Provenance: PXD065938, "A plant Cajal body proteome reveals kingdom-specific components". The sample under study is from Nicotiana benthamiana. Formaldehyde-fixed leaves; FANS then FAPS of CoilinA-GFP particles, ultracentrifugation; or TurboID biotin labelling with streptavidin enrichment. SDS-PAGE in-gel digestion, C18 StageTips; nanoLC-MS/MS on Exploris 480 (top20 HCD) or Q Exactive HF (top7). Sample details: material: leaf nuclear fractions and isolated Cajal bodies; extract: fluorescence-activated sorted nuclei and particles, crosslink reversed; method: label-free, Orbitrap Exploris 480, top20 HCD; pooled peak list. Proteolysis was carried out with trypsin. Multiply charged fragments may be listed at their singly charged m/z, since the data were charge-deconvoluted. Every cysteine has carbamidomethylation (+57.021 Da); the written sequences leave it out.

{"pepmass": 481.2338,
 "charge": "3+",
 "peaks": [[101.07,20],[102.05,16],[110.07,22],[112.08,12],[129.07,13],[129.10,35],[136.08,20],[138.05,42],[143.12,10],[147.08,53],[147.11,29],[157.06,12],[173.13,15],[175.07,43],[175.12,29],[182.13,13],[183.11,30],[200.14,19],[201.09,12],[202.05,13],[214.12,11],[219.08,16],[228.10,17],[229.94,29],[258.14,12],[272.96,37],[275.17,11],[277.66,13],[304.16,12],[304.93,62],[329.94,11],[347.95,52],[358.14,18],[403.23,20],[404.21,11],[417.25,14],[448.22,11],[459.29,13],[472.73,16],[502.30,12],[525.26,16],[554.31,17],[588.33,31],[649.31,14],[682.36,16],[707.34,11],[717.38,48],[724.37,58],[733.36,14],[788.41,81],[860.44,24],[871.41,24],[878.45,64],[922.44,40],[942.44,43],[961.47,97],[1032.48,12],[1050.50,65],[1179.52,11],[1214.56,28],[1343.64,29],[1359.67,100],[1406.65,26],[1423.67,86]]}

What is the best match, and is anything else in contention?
{"QVM[Oxidation]QQEQHLER": 0.99}

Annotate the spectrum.
1050.50 y8-NH3
922.44 y7-NH3
175.12 y1
1214.56 y9
110.07 Imm-H
101.07 a1
200.14 a2
358.14 b3-NH3
554.31 y4
682.36 y5
102.05 Imm-E
525.26 y8-H2O(2+)
417.25 y3
277.66 y4(2+)
304.16 y2

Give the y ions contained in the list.
y1, y2, y3, y4, y5 and y9.

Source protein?
RNA polymerase-associated protein CTR9 homolog (LOC104246392, A0A1U7YMP3, Nicotiana sylvestris), residues 936 to 946; number of other genes with the same peptide: 3.

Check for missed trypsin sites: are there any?
No missed sites.

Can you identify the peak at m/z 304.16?
For m/z 304.16, the assignment is y2: the last 2 residues (ER), charge 1+.